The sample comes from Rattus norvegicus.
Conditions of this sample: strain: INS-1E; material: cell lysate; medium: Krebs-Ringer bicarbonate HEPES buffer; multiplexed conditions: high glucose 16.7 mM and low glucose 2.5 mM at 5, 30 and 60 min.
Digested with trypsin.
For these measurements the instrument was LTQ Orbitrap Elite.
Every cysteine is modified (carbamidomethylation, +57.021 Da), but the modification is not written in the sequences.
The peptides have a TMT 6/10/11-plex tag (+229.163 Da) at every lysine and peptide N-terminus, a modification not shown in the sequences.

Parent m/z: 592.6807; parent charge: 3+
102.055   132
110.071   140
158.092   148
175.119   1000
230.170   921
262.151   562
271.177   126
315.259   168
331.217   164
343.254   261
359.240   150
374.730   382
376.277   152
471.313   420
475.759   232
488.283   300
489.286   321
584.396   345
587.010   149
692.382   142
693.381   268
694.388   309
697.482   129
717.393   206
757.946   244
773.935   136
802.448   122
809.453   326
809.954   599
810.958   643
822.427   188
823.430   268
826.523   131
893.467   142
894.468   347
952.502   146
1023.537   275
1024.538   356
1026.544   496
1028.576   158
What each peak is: 175.119 = y1 +R | 262.151 = y2 +S | 374.730 = y4 2+ +KE | 475.759 = y6 2+ +SD | 717.393 = y10 2+ | 343.254 = b1 +L | 471.313 = b2 +Q | 584.396 = b3 +L | 697.482 = b4 +L | 826.523 = b5 +E | 1028.576 = b7 +SD | 757.946 = b9 2+ +KE | 158.092 = y1-NH3 | 315.259 = a1 | 587.010 = precursor-NH3 3+ | 102.055 = immonium E | 230.170 = intact tag
Leading candidate: LQLLESDKESR, probability 0.99
Mods: only the fixed ones
Intensity explained: 48%
Bond coverage: 8 of 10
Protein match: Poly [ADP-ribose] polymerase 1 (Parp1, P27008)
Position in protein: 572-582
Organism: Rattus norvegicus